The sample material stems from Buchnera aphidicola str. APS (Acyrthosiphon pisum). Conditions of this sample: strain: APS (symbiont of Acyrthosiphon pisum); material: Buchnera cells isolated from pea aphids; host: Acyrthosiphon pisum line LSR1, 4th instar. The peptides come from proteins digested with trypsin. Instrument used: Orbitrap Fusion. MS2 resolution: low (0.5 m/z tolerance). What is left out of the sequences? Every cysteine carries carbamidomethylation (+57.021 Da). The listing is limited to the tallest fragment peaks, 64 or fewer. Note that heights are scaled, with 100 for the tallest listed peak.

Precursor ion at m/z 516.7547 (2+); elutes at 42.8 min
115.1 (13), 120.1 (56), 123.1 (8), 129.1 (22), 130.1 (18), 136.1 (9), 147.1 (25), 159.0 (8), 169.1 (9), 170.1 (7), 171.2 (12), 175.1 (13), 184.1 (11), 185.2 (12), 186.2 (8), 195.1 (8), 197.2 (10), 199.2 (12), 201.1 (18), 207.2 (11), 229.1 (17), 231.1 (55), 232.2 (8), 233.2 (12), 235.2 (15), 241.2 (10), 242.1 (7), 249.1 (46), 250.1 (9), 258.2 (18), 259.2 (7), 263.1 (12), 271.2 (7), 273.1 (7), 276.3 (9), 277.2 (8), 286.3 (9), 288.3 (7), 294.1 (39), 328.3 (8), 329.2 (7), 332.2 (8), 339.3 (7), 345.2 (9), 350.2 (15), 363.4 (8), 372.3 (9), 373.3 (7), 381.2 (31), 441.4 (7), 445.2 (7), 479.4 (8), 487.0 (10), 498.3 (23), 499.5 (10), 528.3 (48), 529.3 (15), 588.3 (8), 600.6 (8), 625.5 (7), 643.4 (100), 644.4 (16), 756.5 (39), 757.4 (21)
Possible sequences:
- EFIDFSFK, probability 99%
Mods: none; Chemical formula: C51H69N9O14; Theoretical neutral mass: 1031.4964 Da; Mass error: -1.5 ppm; Explained intensity: 45%; Protein match: Orotate phosphoribosyltransferase (pyrE, P57622)
Peaks accounted for:
643.4 y5
120.1 imm F
528.3 y4
249.1 a2
756.5 y6
294.1 y2
381.2 y3
147.1 y1
129.1 y1-H2O
757.4 y6 iso1
644.4 y5 iso1
529.3 y4 iso1
372.3 b3-H2O